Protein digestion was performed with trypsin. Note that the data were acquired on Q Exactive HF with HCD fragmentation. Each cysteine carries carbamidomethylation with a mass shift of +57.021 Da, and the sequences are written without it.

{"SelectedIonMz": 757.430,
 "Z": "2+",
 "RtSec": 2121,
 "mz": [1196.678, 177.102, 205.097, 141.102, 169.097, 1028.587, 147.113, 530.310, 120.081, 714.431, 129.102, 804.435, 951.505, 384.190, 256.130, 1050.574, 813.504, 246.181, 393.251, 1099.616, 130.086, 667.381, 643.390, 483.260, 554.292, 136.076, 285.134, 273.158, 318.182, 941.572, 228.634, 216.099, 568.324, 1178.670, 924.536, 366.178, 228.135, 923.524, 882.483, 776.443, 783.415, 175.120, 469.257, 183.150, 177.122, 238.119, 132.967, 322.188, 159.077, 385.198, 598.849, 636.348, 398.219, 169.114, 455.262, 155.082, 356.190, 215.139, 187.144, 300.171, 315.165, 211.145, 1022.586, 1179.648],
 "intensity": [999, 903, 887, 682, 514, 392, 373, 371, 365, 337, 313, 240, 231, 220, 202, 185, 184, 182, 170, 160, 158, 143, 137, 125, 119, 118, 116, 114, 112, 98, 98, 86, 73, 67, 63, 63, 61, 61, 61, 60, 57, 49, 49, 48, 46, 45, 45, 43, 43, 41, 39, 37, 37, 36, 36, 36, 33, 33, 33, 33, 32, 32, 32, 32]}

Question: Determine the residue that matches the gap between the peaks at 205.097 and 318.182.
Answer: The difference is 113.085, which corresponds to leucine or isoleucine (L/I), residue mass 113.084.

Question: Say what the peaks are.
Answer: {"Imm-F": 120.081, "y1-H2O": 129.102, "y1-NH3": 130.086, "internal PA-CO": 141.102, "y1": 147.113, "internal AS": 159.077, "internal PA": 169.097, "a2": 177.102, "internal IP-CO": 183.150, "b2": 205.097, "internal IP": 211.145, "internal SQ": 216.099, "internal QV": 228.135, "internal PAS-H2O": 238.119, "y2": 246.181, "internal PAS": 256.130, "internal HF": 285.134, "b3-H2O": 300.171, "internal SQV": 315.165, "b3": 318.182, "internal ALH": 322.188, "internal PASQ": 384.190, "y3": 393.251, "internal LHF": 398.219, "internal ALHF": 469.257, "internal PASQV": 483.260, "y4": 530.310, "internal PASQVA": 554.292, "y11++": 598.849, "y5": 643.390, "y6": 714.431, "b8-NH3": 783.415, "y7": 813.504, "y8-NH3": 924.536, "y9": 1028.587, "y10": 1099.616, "y11-H2O": 1178.670, "y11-NH3": 1179.648, "y11": 1196.678}

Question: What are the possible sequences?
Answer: GFIPASQVALHFVK 99%